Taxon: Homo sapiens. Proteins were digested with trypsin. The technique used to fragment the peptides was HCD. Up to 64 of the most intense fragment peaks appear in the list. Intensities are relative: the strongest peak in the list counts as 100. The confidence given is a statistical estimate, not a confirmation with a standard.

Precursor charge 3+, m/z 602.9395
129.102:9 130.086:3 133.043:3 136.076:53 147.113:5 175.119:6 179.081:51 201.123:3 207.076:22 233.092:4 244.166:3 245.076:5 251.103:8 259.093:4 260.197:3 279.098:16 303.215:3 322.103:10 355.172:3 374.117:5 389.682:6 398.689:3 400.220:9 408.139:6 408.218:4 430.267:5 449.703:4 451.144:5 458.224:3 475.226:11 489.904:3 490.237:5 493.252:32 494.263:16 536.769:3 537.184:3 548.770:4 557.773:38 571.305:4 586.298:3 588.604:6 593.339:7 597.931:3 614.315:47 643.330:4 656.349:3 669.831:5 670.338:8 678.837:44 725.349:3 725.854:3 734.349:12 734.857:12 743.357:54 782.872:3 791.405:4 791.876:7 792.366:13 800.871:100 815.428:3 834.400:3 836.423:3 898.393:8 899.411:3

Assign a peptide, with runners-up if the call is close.
[Carbamyl]-YDEELEGERPHSFR
How sure: secure, 99%

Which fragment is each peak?
800.871 -> y13²⁺, 743.357 -> y12²⁺, 136.076 -> immonium Y, 179.081 -> a1, 614.315 -> y10²⁺, 678.837 -> y11²⁺, 557.773 -> y9²⁺, 493.252 -> y8²⁺, 207.076 -> b1, 734.857 -> y12-H2O²⁺ 13C, 734.349 -> y12-H2O²⁺, 322.103 -> b2, 400.220 -> y6²⁺, 670.338 -> y11-H2O²⁺ 13C, 175.119 -> y1, 245.076 -> int. DE, 374.117 -> int. DEE, 669.831 -> y11-H2O²⁺, 451.144 -> b3, 259.093 -> int. EE, 643.330 -> y5, 548.770 -> y9-H2O²⁺

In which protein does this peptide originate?
U4/U6.U5 tri-snRNP-associated protein 1 (SART1, O43290), residues 337 to 350.